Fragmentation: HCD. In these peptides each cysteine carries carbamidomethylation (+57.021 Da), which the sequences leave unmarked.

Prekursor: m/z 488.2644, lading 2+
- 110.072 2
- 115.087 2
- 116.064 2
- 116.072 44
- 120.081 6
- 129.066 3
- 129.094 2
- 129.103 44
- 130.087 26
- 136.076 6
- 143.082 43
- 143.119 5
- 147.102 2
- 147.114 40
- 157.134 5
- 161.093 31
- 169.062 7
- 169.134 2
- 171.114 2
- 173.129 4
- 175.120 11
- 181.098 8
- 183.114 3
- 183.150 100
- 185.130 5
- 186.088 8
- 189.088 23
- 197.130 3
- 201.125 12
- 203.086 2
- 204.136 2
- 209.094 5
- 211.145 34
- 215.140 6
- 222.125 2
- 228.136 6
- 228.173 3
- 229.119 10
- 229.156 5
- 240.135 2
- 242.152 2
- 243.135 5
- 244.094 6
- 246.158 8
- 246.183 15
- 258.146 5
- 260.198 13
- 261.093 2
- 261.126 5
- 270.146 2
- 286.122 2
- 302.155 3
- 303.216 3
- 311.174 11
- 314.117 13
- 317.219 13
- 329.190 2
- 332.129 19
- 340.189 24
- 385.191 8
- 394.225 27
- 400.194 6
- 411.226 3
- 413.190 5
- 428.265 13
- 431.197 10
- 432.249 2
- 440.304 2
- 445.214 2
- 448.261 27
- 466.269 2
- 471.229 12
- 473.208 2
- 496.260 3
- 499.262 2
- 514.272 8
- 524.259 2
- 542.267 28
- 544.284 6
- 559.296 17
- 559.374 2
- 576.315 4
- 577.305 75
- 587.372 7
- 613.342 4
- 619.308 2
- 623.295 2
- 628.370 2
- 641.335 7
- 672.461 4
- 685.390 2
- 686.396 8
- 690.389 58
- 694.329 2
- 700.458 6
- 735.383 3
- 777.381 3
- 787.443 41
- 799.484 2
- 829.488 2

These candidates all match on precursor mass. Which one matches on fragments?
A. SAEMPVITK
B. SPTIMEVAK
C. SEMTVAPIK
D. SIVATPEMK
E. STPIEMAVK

Candidate E. The b and y ions that match come to 1 for A, 4 for B, 2 for C, 2 for D and 9 for E.

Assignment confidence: 0.99
What each peak is:
129.103  y1-H2O
130.087  y1-NH3
147.114  y1
161.093  a2
189.088  b2
228.173  y2-H2O
229.156  y2-NH3
246.183  y2
258.146  a3
302.155  MAV internal
314.117  EMA-H2O internal
317.219  y3
332.129  EMA internal
340.189  PIE internal
394.225  y7²⁺
431.197  EMAV internal
445.214  IEMA internal
448.261  y4
471.229  PIEM internal
542.267  PIEMA internal
559.296  y5-H2O
577.305  y5
641.335  PIEMAV internal
690.389  y6
787.443  y7